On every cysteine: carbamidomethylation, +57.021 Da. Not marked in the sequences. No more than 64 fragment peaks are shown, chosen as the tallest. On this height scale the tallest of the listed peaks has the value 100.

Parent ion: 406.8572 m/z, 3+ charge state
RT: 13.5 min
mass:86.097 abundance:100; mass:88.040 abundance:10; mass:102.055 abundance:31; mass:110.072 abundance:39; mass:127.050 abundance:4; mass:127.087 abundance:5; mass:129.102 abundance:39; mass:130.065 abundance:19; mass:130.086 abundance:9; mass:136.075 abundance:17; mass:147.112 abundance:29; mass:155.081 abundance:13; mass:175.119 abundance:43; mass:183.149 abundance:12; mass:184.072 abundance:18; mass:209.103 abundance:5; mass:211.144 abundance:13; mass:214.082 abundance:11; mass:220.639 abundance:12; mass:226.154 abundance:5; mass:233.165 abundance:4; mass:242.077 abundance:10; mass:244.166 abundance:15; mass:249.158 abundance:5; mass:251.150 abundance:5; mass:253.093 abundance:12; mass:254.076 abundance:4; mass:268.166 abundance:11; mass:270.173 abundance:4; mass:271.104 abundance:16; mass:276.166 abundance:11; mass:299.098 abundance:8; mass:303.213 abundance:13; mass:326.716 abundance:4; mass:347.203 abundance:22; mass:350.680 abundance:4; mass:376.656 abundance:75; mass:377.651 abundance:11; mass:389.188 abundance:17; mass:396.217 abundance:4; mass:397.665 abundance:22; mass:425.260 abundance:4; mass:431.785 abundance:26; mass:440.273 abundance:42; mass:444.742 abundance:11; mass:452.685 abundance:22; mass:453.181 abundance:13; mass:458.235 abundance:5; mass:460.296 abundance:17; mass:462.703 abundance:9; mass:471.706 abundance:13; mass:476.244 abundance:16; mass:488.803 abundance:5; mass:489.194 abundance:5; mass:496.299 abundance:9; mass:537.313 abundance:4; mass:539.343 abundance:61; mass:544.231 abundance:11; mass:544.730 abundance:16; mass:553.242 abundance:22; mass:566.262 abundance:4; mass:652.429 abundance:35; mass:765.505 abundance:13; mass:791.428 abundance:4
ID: IYHSHIDAPK + a calcium ion in place of two protons (+37.947 Da) (site open) (confidence 90%)
Protein match: Ceruloplasmin (CP, P00450)
Ion assignments: 86.097 (Imm-L/I), 110.072 (Imm-H), 129.102 (y1-H2O), 130.086 (y1-NH3), 136.075 (Imm-Y), 147.112 (y1), 226.154 (y2-H2O), 244.166 (y2), 249.158 (a2), 452.685 (b7++), 462.703 (y8-H2O++), 471.706 (y8++), 544.231 (y9-H2O++), 544.730 (y9-NH3++), 553.242 (y9++)

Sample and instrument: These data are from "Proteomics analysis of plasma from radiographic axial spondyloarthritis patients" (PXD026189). Biological source: Homo sapiens. Plasma proteomics of biologic-naive axial spondyloarthritis patients before and during treatment with the TNF inhibitor adalimumab, sampled at baseline, day 3-5, week 2 and week 14. Patients were classified as responders or non-responders by ASAS20 at week 14 to find markers of treatment effect and response. Sample conditions: material: depleted plasma; treatment: adalimumab; clinical group: axial spondyloarthritis, non-responder. The proteins underwent trypsin digestion. Data acquired on Q Exactive HF.